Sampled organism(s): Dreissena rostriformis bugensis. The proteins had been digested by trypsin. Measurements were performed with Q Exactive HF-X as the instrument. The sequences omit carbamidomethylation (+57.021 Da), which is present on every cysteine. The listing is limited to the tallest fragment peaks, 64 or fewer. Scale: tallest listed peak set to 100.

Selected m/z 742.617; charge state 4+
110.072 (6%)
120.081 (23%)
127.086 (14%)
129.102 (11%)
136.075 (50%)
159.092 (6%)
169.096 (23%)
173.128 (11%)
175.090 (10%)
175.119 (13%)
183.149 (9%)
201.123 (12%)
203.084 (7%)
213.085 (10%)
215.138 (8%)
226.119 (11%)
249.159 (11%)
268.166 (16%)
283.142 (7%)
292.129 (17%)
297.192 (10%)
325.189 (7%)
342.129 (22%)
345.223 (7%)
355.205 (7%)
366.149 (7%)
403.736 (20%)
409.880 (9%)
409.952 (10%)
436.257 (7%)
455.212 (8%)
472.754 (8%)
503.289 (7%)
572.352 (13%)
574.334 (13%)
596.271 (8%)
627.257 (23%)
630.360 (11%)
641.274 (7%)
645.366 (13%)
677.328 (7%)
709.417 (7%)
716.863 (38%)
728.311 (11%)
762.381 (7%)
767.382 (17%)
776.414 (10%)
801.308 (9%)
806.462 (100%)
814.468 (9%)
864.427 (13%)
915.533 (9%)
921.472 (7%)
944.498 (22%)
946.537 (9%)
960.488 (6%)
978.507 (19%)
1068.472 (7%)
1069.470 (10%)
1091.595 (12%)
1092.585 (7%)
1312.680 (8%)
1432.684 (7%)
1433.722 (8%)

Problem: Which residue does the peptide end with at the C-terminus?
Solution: Arginine (R).

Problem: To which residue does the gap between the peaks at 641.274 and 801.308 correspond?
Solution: The spacing comes out at 160.034. That corresponds to cysteine (C) with carbamidomethylation, residue mass 160.031.

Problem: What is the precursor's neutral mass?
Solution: Result 2966.439 Da; calc: (m/z − 1.00728) × 4.

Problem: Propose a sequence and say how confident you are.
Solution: AM(ox)FQFCPLGPAVVTPDELGDPHNLGLR
Estimated confidence: firm, 99%
Could also be: none

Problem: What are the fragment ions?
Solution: y7+ (806.462); y13++ (716.863); F immonium (120.081); int. PDE (342.129); y7++ (403.736); y9+ (978.507); y14++ (767.382); int. PLG (268.166); y1+ (175.119); y5+ (572.352); y10+ (1091.595); int. GPA (226.119); b6+ (801.308); int. PDEL (455.212); y3+ (345.223); int. PLGPA (436.257); int. GPAV (325.189); y6++ (355.205); b9+ (1068.472); b3+ (366.149); y6+ (709.417); b5+ (641.274); y9-H2O+ (960.488); H immonium (110.072)

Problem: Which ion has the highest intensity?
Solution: The peak at m/z 806.462 belongs to y7+, i.e. the last 7 residues (PHNLGLR), charge 1+.